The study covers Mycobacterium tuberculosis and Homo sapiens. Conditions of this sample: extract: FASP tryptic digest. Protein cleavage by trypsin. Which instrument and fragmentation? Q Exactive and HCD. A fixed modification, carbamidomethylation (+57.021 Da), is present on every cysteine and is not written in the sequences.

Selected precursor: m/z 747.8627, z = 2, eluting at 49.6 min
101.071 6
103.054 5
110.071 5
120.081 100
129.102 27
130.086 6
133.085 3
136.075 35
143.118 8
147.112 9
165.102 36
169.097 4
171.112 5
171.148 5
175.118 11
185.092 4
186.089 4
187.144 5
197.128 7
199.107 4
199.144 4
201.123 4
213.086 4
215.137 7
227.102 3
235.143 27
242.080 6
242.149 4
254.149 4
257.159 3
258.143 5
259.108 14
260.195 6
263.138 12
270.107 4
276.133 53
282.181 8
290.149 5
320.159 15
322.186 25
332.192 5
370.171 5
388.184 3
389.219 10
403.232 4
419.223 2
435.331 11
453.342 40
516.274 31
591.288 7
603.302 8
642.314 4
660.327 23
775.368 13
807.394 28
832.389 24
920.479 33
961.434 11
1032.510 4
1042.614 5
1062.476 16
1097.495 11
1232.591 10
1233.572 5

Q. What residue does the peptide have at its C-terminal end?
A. R, that is, arginine.

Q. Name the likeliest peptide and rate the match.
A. YVGLTEGPSPGDFR
Chance of being right: 99%

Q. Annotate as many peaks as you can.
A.
175.118: y(1)
322.186: y(2)
591.288: y(5)
775.368: y(7)
388.184: y(7)(2+)
832.389: y(8)
961.434: y(9)
1062.476: y(10)
1232.591: y(12)
263.138: b(2)
320.159: b(3)
516.274: b(5)-H2O
235.143: a(2)
143.118: internal-GL-CO
171.112: internal-GL
185.092: internal-PS
187.144: internal-LT-CO
197.128: internal-LT-H2O
215.137: internal-LT
270.107: internal-PGD
120.081: immonium F
136.075: immonium Y

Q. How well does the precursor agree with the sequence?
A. Calculated m/z: 747.8648; error: -2.8 ppm.

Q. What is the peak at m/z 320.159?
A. It is b(3) at m/z 320.159: the first 3 residues (YVG), charge 1+.